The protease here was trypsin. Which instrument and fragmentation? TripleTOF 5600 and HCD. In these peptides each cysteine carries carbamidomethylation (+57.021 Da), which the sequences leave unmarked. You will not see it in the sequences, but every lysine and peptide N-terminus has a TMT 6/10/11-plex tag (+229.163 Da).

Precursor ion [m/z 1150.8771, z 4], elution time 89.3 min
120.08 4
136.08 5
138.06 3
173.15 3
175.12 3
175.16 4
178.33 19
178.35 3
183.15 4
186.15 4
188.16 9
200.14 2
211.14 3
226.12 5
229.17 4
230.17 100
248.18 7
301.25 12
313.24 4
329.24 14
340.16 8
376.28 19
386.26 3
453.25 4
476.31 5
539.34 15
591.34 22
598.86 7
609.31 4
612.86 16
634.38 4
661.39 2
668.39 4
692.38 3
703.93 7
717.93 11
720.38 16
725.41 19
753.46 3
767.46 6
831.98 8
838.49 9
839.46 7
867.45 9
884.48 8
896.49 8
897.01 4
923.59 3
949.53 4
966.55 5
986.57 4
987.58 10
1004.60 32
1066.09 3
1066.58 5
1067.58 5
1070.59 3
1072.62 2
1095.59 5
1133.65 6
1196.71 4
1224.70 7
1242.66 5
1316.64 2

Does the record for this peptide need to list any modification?
Negative.

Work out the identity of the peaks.
376.28 is y1 +K; 539.34 is y2 +Y; 668.39 is y3 +E; 725.41 is y4 +G; 838.49 is y5 +L; 966.55 is y6 +Q; 1095.59 is y7 +E; 1242.66 is y8 +F; 329.24 is b1 +V; 476.31 is b2 +F; 591.34 is b3 +D; 720.38 is b4 +E; 867.45 is b5 +F; 1224.70 is b6 +K; 612.86 is b6(2+); 661.39 is b7(2+) +P; 717.93 is b8(2+) +L; 767.46 is b9(2+) +V; 831.98 is b10(2+) +E; 1066.09 is b14(2+); 949.53 is y6-NH3; 301.25 is a1; 1196.71 is a6; 183.15 is internal-PL-CO; 211.14 is internal-PL; 226.12 is internal-PQ; 340.16 is internal-PQN; 453.25 is internal-PQNL; 634.38 is internal-EFK; 923.59 is internal-PQNLIK; 120.08 is imm(F); 136.08 is imm(Y); 230.17 is intact tag

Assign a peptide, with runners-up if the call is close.
VFDEFKPLVEEPQNLIKQNCELFEQLGEYK (0.99)

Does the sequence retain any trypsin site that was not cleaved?
Number missed: 1, directly after K17.